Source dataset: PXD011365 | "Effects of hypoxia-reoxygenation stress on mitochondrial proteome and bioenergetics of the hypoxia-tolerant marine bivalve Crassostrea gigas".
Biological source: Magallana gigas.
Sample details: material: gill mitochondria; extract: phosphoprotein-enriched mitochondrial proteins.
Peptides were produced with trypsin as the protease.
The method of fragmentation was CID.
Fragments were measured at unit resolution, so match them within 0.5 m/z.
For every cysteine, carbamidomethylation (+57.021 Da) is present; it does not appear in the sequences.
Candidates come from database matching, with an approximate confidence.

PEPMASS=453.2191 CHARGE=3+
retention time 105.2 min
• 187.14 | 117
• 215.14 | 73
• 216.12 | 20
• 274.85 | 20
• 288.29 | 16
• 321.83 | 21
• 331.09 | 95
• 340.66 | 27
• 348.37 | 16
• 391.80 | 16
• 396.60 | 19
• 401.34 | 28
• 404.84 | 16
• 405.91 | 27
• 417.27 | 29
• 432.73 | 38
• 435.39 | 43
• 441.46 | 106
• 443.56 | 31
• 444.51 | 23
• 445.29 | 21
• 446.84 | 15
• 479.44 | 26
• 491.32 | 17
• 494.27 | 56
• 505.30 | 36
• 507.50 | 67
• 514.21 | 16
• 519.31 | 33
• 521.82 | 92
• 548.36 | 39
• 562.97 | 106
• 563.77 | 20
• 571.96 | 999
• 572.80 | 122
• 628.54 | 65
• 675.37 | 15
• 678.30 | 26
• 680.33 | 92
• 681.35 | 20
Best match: ESVFSQWYPSK - 99%
Formula: C64H88N14O19
Calculated monoisotopic mass: 1356.6350 Da
Bond coverage: 5 of 10
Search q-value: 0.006
Observed mass: 1356.635 Da
Order taken from the database: E1-V3, F4-Q6, S10-K11
Assigned peaks: 562.97 is b9 2+; 331.09 is y3; 680.33 is y5; 521.82 is y8 2+; 494.27 is y4; 432.73 is b7 2+; 340.66 is y5 2+; 678.30 is b6; 681.35 is y5 isotope